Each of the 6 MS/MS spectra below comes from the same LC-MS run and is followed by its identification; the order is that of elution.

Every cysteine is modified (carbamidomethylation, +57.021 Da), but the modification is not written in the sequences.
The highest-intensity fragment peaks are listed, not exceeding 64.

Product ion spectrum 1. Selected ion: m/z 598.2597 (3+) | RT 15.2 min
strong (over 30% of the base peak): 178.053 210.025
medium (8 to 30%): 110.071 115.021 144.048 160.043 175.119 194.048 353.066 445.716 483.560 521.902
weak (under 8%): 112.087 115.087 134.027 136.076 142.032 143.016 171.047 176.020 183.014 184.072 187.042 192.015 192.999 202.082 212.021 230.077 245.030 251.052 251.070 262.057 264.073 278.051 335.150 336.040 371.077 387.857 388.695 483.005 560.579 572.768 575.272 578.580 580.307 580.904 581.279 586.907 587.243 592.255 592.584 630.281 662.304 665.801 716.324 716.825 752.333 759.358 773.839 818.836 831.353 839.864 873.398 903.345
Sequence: NDDTADRDNPSTCRR
Conf.: high
Calculated monoisotopic mass: 1791.7554 Da | Intensity explained: 27% | Protein match: UDP-N-acetylhexosamine pyrophosphorylase-like protein 1 (Uap1l1, Q3TW96)
Fragment matches: 175.119 [y1], 388.695 [y6++], 445.716 [y7++], 581.279 [y9++], 483.560 [y12+++], 521.902 [y13+++], 839.864 [y14++], 230.077 [b2], 903.345 [b8], 575.272 [y4-NH3], 662.304 [y5-NH3], 759.358 [y6-NH3], 873.398 [y7-NH3], 572.768 [y9-NH3++], 630.281 [y10-NH3++], 665.801 [y11-NH3++], 716.324 [y12-NH3++], 773.839 [y13-NH3++], 831.353 [y14-NH3++], 202.082 [a2], 592.255 [prec-H2O+++], 592.584 [prec-NH3+++], 112.087 [Imm-R-NH3], 716.825 [y12-NH3++ isotope]

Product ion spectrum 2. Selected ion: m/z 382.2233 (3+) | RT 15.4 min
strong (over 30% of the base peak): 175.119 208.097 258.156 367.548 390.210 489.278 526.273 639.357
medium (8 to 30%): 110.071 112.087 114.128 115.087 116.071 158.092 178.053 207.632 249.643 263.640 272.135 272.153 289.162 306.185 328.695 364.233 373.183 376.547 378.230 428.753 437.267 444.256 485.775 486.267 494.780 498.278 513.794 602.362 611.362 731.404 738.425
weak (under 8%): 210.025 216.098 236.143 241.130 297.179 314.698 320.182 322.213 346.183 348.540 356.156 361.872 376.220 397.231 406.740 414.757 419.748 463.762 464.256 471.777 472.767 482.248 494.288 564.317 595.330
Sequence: TRRELVTNR
Conf.: very high
Calculated monoisotopic mass: 1143.6473 Da | Intensity explained: 62% | Protein match: 2-oxoglutarate dehydrogenase complex component E1 (Ogdh, Q60597)
Fragment matches: 175.119 [y1], 289.162 [y2], 390.210 [y3], 489.278 [y4], 602.362 [y5], 731.404 [y6], 444.256 [y7++], 348.540 [y8+++], 258.156 [b2], 207.632 [b3++], 272.153 [b4++], 328.695 [b5++], 378.230 [b6++], 428.753 [b7++], 485.775 [b8++], 158.092 [y1-NH3], 272.135 [y2-NH3], 373.183 [y3-NH3], 513.794 [y8-NH3++], 241.130 [b2-NH3], 397.231 [b3-NH3], 526.273 [b4-NH3], 263.640 [b4-NH3++], 639.357 [b5-NH3], 320.182 [b5-NH3++], 738.425 [b6-NH3], 419.748 [b7-H2O++], 376.220 [prec-H2O+++], 376.547 [prec-NH3+++], 216.098 [internal TN], 112.087 [Imm-R-NH3]

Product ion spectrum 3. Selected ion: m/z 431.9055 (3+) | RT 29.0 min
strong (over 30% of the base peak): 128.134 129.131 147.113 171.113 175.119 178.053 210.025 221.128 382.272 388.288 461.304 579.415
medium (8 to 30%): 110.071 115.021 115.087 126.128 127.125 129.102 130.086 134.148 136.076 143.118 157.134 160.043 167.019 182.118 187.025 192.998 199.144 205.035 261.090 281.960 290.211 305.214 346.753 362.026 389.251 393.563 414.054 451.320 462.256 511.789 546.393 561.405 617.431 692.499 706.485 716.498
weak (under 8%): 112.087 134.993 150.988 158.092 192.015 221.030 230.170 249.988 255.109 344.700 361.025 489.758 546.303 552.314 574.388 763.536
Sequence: DRVGGRTYTIR
Conf.: high
Calculated monoisotopic mass: 1292.6949 Da | Intensity explained: 9% | Protein match: Amine oxidase [flavin-containing] B (Maob, Q8BW75)
Fragment matches: 175.119 [y1], 389.251 [y3], 552.314 [y4], 462.256 [y8++], 511.789 [y9++], 393.563 [y10+++], 158.092 [y1-NH3], 255.109 [b2-NH3], 112.087 [Imm-R-NH3], 136.076 [Imm-Y]

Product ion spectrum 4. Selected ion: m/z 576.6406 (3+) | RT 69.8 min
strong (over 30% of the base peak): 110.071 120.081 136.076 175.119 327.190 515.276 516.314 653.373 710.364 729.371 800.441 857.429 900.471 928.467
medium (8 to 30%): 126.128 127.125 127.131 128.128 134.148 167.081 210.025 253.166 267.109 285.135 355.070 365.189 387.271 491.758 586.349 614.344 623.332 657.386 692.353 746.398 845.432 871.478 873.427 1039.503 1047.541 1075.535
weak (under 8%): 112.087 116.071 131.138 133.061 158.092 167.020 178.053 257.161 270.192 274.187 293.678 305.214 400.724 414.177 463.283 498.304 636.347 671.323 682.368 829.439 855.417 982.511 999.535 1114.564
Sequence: IRMNVDQAFHELVR
Conf.: very high
Calculated monoisotopic mass: 1726.8937 Da | Intensity explained: 75% | Protein match: Ras-related protein R-Ras2 (Rras2, P62071)
Fragment matches: 175.119 [y1], 274.187 [y2], 387.271 [y3], 516.314 [y4], 653.373 [y5], 327.190 [y5++], 800.441 [y6], 400.724 [y6++], 871.478 [y7], 999.535 [y8], 1114.564 [y9], 270.192 [b2], 515.276 [b4], 614.344 [b5], 729.371 [b6], 365.189 [b6++], 857.429 [b7], 928.467 [b8], 1075.535 [b9], 671.323 [b11++], 158.092 [y1-NH3], 257.161 [y2-NH3], 498.304 [y4-H2O], 636.347 [y5-NH3], 982.511 [y8-NH3], 491.758 [y8-NH3++], 253.166 [b2-NH3], 586.349 [a5], 829.439 [a7], 900.471 [a8], 1047.541 [a9], 267.109 [internal HE], 285.135 [internal FH], 414.177 [internal FHE], 110.071 [Imm-H], 112.087 [Imm-R-NH3], 120.081 [Imm-F]

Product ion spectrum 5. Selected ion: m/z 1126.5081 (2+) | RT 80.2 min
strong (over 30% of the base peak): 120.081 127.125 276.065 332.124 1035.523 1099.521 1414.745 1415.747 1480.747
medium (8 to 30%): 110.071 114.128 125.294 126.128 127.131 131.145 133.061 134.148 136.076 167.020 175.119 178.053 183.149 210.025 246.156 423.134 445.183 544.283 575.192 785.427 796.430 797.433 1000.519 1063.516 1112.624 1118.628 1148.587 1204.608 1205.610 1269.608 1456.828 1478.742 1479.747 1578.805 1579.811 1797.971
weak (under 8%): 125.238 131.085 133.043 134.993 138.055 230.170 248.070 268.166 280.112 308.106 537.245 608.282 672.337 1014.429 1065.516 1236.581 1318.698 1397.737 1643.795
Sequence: DCFSTYPLGFSQLQASQM(ox)R
Conf.: high
Calculated monoisotopic mass: 2251.0038 Da | Intensity explained: 29% | Protein match: LETM1 domain-containing protein 1 (Letmd1, Q924L1)
Fragment matches: 175.119 [y1], 537.245 [y4], 608.282 [y5], 1478.742 [y13], 276.065 [b2], 423.134 [b3], 544.283 [y5-CH4SO], 785.427 [y7-CH4SO], 1000.519 [y9-CH4SO], 1204.608 [y11-CH4SO], 1414.745 [y13-CH4SO], 248.070 [a2], 120.081 [Imm-F], 133.043 [Imm-C(cam)], 136.076 [Imm-Y], 1205.610 [y11-CH4SO isotope]

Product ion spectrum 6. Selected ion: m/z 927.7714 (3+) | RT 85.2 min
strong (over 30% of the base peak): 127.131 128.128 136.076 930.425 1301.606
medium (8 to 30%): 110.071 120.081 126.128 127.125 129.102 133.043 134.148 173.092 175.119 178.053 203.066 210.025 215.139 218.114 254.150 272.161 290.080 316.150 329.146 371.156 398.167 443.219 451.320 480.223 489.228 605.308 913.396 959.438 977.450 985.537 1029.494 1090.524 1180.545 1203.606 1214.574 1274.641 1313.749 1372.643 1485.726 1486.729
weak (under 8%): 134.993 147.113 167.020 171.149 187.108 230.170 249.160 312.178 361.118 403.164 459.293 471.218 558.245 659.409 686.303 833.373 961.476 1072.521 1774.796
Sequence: SDIYSVGITACELASGQVPFQDMHR
Conf.: very high
Calculated monoisotopic mass: 2780.2898 Da | Intensity explained: 54% | Protein match: STE20-related kinase adapter protein beta (Stradb, Q8K4T3)
Fragment matches: 175.119 [y1], 312.178 [y2], 443.219 [y3], 558.245 [y4], 686.303 [y5], 833.373 [y6], 930.425 [y7], 1029.494 [y8], 1214.574 [y10], 1301.606 [y11], 1372.643 [y12], 1485.726 [y13], 1774.796 [y15], 203.066 [b2], 316.150 [b3], 913.396 [y7-NH3], 173.092 [internal TA], 187.108 [internal SV], 215.139 [internal IT], 254.150 [internal GIT-H2O], 272.161 [internal GIT], 290.080 [internal CE], 361.118 [internal ACE], 403.164 [internal CEL], 110.071 [Imm-H], 120.081 [Imm-F], 133.043 [Imm-C(cam)], 136.076 [Imm-Y], 1486.729 [y13 isotope]

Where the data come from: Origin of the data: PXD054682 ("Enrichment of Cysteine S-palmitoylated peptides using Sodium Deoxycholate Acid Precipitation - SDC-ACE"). The study covers Acyrthosiphon pisum and Mus musculus. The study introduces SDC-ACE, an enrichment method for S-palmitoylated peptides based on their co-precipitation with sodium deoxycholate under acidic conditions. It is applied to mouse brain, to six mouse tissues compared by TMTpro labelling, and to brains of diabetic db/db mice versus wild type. Digestion protease: trypsin. The experiment used HCD for fragmentation.